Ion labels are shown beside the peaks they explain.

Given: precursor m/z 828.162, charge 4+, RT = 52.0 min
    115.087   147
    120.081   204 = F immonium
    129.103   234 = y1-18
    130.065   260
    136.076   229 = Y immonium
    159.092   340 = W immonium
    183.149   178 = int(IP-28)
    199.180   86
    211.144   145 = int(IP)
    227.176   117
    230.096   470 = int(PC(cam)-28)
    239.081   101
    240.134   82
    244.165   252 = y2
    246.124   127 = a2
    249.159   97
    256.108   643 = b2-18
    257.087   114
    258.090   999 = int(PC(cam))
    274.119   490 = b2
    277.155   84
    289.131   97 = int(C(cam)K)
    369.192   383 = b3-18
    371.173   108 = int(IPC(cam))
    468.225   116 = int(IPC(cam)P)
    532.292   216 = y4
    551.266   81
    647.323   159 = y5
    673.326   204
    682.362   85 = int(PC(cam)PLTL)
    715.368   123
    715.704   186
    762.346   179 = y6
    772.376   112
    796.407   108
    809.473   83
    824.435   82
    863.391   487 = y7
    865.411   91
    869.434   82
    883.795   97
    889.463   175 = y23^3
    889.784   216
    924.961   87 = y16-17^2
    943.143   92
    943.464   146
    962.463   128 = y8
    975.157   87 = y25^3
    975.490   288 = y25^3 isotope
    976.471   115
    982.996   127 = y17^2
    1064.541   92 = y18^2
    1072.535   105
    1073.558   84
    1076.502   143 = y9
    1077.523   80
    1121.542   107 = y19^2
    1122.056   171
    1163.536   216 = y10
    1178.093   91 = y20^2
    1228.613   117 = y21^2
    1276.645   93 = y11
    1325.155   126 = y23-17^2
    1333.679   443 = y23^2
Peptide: WSIPC(cam)PLTLNYVEKGFQISNVTDDC(cam)KPK
Assignment confidence: near certain, 99%
Elemental formula: C148H229N37O45S2; Share of listed intensity explained: 72%

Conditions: How were the ions fragmented? By HCD. Sample: chemically synthesised peptides.